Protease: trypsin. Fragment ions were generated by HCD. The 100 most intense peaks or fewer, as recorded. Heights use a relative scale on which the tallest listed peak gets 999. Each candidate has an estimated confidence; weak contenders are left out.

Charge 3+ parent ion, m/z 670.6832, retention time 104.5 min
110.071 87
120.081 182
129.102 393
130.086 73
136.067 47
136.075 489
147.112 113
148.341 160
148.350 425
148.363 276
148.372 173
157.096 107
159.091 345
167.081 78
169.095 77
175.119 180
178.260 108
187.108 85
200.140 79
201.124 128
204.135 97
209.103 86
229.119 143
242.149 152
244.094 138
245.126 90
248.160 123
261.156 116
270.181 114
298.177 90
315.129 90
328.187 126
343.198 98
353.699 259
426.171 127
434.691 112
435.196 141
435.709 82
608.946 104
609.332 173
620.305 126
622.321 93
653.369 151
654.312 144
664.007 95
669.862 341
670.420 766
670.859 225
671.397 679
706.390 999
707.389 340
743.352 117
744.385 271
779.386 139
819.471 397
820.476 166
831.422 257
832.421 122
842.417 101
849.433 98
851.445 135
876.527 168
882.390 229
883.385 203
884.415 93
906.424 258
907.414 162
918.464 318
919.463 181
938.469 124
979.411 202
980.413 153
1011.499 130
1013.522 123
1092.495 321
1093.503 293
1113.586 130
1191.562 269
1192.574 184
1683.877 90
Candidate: KPSSDLDYWVLPSFTVR, almost certain
Modifications: none
Chemical formula: C94H140N22O27
Calculated mass: 2009.0258 Da
Share of listed intensity explained: 37%
Cleavages seen: 8 of 16
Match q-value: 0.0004
Ion assignments: 120.081: immonium F, 136.075: immonium Y, 157.096: b3++, 159.091: immonium W, 175.119: y1, 298.177: LPS internal, 353.699: y6++, 609.332: y5, 706.390: y6, 707.389: y6 M+1, 743.352: b7, 819.471: y7, 820.476: y7 M+1, 849.433: y14++, 884.415: y15-NH3++, 906.424: b8, 918.464: b16++, 1092.495: b9, 1093.503: b9 M+1, 1191.562: b10, 1192.574: b10 M+1